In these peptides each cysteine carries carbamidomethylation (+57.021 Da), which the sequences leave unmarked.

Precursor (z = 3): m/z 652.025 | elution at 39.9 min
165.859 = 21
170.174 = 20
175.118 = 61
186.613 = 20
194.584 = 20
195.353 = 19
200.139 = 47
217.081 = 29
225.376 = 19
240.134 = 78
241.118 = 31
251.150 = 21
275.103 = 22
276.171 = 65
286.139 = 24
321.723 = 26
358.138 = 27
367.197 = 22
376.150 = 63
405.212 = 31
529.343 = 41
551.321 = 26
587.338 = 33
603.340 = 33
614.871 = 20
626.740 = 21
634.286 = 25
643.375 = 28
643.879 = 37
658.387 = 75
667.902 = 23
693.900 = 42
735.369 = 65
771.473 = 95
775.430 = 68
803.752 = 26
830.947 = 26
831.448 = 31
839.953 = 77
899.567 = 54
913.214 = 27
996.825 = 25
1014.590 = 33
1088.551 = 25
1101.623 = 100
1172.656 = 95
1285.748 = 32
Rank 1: FKEYTLASDKLEQLLR (99%)
Molecular formula: C89H144N22O27; Calculated monoisotopic mass: 1953.0571 Da; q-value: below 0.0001; Protein match: SprE (sprE, A1E5T9); Residues: 594-609; Neutral mass: 1953.053 Da
Assigned peaks: y9 (1101.62); y6 (771.47); y10 (1172.66); y14 2+ (839.95); y5 (658.39); y13 2+ (775.43); b2 (276.17); y1 (175.12); y7 (899.57); y12 2+ (693.90); y4 (529.34); y11 2+ isotope (643.88); y8 (1014.59); y11 (1285.75); b3 (405.21); y14-NH3 2+ (831.45); y11 2+ (643.38); y14-H2O 2+ (830.95); y9 2+ (551.32)

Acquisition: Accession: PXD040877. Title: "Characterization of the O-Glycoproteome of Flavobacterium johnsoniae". Sample source (organism): Flavobacterium johnsoniae UW101. Recorded for this sample: strain: UW101; extract: SDS-PAGE gel bands, trypsin digest. The proteins underwent trypsin digestion. The mass spectrometer was Orbitrap Fusion Lumos.